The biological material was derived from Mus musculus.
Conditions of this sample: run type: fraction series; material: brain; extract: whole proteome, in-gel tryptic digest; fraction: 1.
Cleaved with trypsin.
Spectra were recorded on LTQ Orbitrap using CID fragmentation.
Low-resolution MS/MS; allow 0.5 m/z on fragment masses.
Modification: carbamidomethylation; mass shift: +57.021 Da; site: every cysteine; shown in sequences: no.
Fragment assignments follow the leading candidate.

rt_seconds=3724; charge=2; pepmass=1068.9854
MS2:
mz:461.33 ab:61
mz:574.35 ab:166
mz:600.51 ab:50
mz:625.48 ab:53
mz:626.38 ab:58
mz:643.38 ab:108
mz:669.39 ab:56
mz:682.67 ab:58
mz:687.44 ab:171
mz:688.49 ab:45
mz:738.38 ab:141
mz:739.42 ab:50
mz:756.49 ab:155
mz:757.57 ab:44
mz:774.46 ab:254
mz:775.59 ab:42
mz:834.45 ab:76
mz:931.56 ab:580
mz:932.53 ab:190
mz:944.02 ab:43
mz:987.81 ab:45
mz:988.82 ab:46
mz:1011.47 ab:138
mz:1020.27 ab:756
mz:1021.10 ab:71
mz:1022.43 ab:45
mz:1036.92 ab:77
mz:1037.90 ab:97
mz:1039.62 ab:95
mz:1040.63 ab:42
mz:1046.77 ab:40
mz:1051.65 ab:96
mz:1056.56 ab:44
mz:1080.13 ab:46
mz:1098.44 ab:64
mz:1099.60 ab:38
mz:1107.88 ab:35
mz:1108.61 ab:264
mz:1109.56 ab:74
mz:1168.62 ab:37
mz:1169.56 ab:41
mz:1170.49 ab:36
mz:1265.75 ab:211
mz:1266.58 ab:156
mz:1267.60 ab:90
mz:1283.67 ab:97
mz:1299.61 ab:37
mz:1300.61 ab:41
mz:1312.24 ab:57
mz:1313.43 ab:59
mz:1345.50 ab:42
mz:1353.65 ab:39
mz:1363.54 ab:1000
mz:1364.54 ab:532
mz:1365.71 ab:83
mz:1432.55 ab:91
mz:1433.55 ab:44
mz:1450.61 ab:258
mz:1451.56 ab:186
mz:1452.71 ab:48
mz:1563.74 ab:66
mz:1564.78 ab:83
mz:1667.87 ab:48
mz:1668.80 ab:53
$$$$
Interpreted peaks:
834.45 y7
931.56 y8 +P
1098.44 y9 +S[Phospho]
1169.56 y10 +A
1266.58 y11 +P
1363.54 y12 +P
1450.61 y13 +S
1563.74 y14 +I
574.35 b5
687.44 b6 +I
774.46 b7 +S
1039.62 b10 +PPA
1168.62 y11-H3PO4
1265.75 y12-H3PO4
669.39 b6-H2O
756.49 b7-H2O
1108.61 b11-H3PO4
1020.27 prec-H3PO4++
688.49 b6 iso1
757.57 b7-H2O iso1
775.59 b7 iso1
932.53 y8 iso1
1040.63 b10 iso1
1099.60 y9 iso1
1109.56 b11-H3PO4 iso1
1170.49 y10 iso1
1267.60 y11 iso1
1364.54 y12 iso1
1451.56 y13 iso1
Assignment: SPFEIISPPAS[Phospho]PPEM[Oxidation]TGQR
Estimated confidence: probable, 85%
Not ruled out: SPFEIISPPASPPEM[Oxidation]T[Phospho]GQR (unlikely, 5%)
Monoisotopic mass: 2135.9599 Da | Precursor error: -1.7 ppm | Matched intensity: 72% | Protein match: Microtubule-associated protein 1A (Map1a, Q9QYR6) | Order taken from the database: S1-I5, P13-R19